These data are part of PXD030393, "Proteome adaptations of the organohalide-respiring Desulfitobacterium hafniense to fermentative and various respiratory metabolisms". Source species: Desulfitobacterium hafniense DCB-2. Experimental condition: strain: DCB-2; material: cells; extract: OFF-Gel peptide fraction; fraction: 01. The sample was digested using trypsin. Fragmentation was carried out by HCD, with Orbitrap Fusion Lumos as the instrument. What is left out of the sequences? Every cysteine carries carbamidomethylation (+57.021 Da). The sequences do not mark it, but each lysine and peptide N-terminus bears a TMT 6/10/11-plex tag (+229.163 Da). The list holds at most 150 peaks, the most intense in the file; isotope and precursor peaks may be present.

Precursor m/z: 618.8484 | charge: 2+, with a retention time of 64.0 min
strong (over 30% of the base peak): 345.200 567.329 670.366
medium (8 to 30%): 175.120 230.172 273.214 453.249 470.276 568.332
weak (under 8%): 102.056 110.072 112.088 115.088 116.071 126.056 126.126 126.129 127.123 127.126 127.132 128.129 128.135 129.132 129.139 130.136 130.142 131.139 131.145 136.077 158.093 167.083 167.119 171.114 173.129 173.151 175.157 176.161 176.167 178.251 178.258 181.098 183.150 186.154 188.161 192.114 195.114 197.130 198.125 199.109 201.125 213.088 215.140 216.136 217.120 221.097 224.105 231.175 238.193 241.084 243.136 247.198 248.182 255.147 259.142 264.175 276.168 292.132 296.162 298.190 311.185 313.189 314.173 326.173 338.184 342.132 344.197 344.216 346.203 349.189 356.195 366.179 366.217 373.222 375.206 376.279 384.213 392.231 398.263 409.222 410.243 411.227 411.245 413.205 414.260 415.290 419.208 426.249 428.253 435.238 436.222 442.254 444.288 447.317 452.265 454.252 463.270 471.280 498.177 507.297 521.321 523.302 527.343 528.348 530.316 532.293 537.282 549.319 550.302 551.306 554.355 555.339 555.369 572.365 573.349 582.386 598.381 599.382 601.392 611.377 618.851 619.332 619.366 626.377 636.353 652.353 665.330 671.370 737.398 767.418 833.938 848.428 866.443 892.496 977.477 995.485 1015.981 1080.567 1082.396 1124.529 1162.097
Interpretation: DPIDPPPTR
Conf.: 99%
Not ruled out: nothing close
Molecular formula: C52[13C]4H90N13[15N]O17
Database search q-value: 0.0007
Protein: ATP-dependent DNA helicase (Dhaf_1514, B8FP41)
Residues: 657-665
Organism: Desulfitobacterium hafniense
Measured neutral mass: 1235.682 Da
Marked peaks: R-NH3 immonium = 112.088 | reporter ion = 126.126 | reporter ion = 126.129 | reporter ion = 127.123 | reporter ion = 127.126 | reporter ion = 127.132 | reporter ion = 128.129 | reporter ion = 128.135 | reporter ion = 129.132 | reporter ion = 129.139 | reporter ion = 130.136 | reporter ion = 130.142 | reporter ion = 131.139 | reporter ion = 131.145 | y1-NH3 = 158.093 | int(PP-CO) = 167.119 | int(PT-CO) = 171.114 | y1 = 175.120 | int(PT-H2O) = 181.098 | int(PP) = 195.114 | int(PT) = 199.109 | int(DP) = 213.088 | whole tag = 230.172 | whole tag M+1 = 231.175 | y2-NH3 = 259.142 | y2 = 276.168 | int(PPT) = 296.162 | int(PID) = 326.173 | b1 = 345.200 | b1 M+1 = 346.203 | y3-NH3 = 356.195 | y3 = 373.222 | a2 = 414.260 | b2 = 442.254 | y4-H2O = 452.265 | y4-NH3 = 453.249 | y4-NH3 M+1 = 454.252 | y4 = 470.276 | y4 M+1 = 471.280 | a3 = 527.343 | a3 M+1 = 528.348 | y5-H2O = 549.319 | y5-NH3 = 550.302 | y5-NH3 M+1 = 551.306 | b3 = 555.339 | y5 = 567.329 | y5 M+1 = 568.332 | precursor 2+ = 618.851 | b4-H2O = 652.353 | y6-NH3 = 665.330 | b4 = 670.366 | b4 M+1 = 671.370 | b5 = 767.418 | y8 = 892.496